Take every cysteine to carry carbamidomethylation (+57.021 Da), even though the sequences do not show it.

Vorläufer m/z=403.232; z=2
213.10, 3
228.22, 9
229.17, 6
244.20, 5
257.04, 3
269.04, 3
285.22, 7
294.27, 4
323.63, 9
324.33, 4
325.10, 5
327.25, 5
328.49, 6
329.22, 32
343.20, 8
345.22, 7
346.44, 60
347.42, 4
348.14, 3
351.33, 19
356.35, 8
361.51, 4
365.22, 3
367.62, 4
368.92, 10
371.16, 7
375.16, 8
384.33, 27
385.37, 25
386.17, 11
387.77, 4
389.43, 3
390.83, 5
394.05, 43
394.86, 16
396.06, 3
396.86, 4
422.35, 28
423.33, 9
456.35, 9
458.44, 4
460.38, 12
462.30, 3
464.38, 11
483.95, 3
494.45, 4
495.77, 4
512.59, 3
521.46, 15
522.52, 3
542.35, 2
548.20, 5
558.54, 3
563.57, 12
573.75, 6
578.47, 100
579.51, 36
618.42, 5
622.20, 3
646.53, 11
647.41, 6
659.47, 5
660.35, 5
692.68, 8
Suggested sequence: GGIGVGAFK (0.99)
Chemical formula: C37H60N10O10 | Calculated mass: 804.4494 Da | Matched intensity: 49% | Cleavages seen: 7 of 8 | Source protein: 40S ribosomal protein S19 (SELMODRAFT_153225, D8S7K0) | Residues: 70-78 | Neutral mass: 804.449 Da | Order not fixed by the main ion series: none
Explained peaks: 228.22 = b3, 285.22 = b4, 294.27 = y2, 346.44 = y7 2+, 365.22 = y3, 384.33 = b5, 394.05 = parent-H2O 2+, 422.35 = y4, 494.45 = b7-H2O, 521.46 = y5, 522.52 = y5 iso1, 578.47 = y6, 579.51 = y6 iso1, 659.47 = b8

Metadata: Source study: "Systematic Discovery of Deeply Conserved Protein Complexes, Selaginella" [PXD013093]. The biological source of the sample is Selaginella moellendorffii. Experimental condition: run type: fraction series; material: green tissue; extract: native protein extract, size exclusion chromatography; fraction: SEC fraction 33. Peptides were produced with trypsin as the protease. Analysis was carried out on Orbitrap Fusion Lumos. Expect fragment mass errors of up to 0.5 m/z.